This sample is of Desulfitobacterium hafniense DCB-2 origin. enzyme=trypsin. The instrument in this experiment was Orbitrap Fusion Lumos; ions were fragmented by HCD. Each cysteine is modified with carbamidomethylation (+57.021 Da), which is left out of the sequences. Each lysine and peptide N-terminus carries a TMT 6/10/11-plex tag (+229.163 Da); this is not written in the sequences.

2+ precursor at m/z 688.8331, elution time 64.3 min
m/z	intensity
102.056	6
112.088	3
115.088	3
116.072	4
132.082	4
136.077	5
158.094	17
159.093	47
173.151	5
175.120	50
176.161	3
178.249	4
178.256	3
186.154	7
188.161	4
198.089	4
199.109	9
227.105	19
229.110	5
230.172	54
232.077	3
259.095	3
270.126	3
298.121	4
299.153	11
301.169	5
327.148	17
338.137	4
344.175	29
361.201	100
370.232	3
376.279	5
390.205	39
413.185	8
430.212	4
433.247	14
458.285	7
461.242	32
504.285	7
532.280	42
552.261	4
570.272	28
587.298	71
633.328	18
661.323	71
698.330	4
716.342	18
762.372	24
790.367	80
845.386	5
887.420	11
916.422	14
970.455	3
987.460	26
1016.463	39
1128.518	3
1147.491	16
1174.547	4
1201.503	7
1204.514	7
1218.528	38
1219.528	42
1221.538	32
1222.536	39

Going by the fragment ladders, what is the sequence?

Precursor neutral mass is 1375.652 Da (m/z 688.8331, charge state 2+).

From the C-terminus, the y series, with water plus one proton (19.018) as its origin:
y1 175.120: +156.102 = R
y2 361.201: +186.081 = W
y4 587.298: +226.097 = possibly E + P (order not shown)
y5 716.342: +129.044 = E
y6 845.386: +129.044 = E
y7 916.422: +71.036 = A
y8 987.460: +71.038 = A
Final y -> MH+: 389.20 = C(+57.02) with the terminal +229.16

b series, read from the N-terminus, beginning at a proton (1.007):
b1 390.205: +389.198 = C(+57.02) with the terminal +229.16
b2 461.242: +71.037 = A
b3 532.280: +71.038 = A
b4 661.323: +129.043 = E
b5 790.367: +129.044 = E
b6 887.420: +97.053 = P
b7 1016.463: +129.043 = E
Subtracting water and the last b ion from MH+: 342.19 = possibly R + W (order not shown)

The matched peptide reads CAAEEPEWR and has a calculated mass of 1375.639 Da.

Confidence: very high
Assigned peaks: 175.120 (y1), 361.201 (y2), 587.298 (y4), 716.342 (y5), 845.386 (y6), 916.422 (y7), 987.460 (y8), 390.205 (b1), 461.242 (b2), 532.280 (b3), 661.323 (b4), 790.367 (b5), 887.420 (b6), 1016.463 (b7), 158.094 (y1-NH3), 344.175 (y2-NH3), 570.272 (y4-NH3), 698.330 (y5-H2O), 433.247 (a2), 504.285 (a3), 633.328 (a4), 762.372 (a5), 199.109 (int. EP-CO), 227.105 (int. EP), 259.095 (int. EE), 413.185 (int. PEW), 102.056 (E immonium), 112.088 (R-NH3 immonium), 159.093 (W immonium), 230.172 (tag ion)